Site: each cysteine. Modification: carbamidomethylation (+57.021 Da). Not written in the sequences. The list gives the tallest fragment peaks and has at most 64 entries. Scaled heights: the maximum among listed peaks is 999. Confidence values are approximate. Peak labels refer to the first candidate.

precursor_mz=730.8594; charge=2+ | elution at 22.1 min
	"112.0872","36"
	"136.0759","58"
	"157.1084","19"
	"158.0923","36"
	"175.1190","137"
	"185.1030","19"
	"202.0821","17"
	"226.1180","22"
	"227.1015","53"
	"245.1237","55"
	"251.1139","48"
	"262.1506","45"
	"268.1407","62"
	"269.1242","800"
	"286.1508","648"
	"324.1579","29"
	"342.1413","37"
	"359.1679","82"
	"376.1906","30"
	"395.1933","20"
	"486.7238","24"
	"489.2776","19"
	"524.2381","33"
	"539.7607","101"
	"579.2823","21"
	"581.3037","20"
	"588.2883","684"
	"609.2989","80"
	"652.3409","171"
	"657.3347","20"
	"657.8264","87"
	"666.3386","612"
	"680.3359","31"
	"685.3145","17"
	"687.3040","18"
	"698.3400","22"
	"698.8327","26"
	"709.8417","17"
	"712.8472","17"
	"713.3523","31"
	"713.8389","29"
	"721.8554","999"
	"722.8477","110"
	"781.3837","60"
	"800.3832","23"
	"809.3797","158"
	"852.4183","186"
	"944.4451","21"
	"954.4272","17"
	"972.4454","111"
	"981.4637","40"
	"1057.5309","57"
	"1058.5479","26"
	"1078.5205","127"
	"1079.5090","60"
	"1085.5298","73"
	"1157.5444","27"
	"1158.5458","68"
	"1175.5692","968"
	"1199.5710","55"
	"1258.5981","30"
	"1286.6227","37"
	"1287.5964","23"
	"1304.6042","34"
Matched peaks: Imm-R-NH3 112.0872, Imm-Y 136.0759, y1-H2O+ 157.1084, y1-NH3+ 158.0923, y1+ 175.1190, int. NS 202.0821, int. PE 227.1015, y2-NH3+ 245.1237, y2+ 262.1506, b2-H2O+ 268.1407, b2-NH3+ 269.1242, b2+ 286.1508, int. PPE 324.1579, y3-NH3+ 359.1679, y3+ 376.1906, int. PPEA 395.1933, b8++ 486.7238, y4+ 489.2776, int. PPEAE 524.2381, y9++ 539.7607, y10-H2O++ 579.2823, a5+ 581.3037, y10++ 588.2883, b5+ 609.2989, y5+ 652.3409, y11-H2O++ 657.3347, y11-NH3++ 657.8264, y11++ 666.3386, b6+ 680.3359, precursor-H2O++ 721.8554, y6+ 781.3837, b7+ 809.3797, y7+ 852.4183, a8+ 944.4451, b8-H2O+ 954.4272, b8+ 972.4454, y8+ 981.4637, a9+ 1057.5309, y9+ 1078.5205, b9+ 1085.5298, y10-NH3+ 1158.5458, y10+ 1175.5692, b10+ 1199.5710
Peptide: ERPPEAEYINSR
Certainty: confident
Next best: none
PTMs: none
Calculated monoisotopic mass: 1459.7056 Da
Error: -0.9 ppm
Bond coverage: 11 of 11
Measured neutral mass: 1459.704 Da

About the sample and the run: Sample details: run type: standard. Fragmentation method: HCD. The peptides are synthetic standards.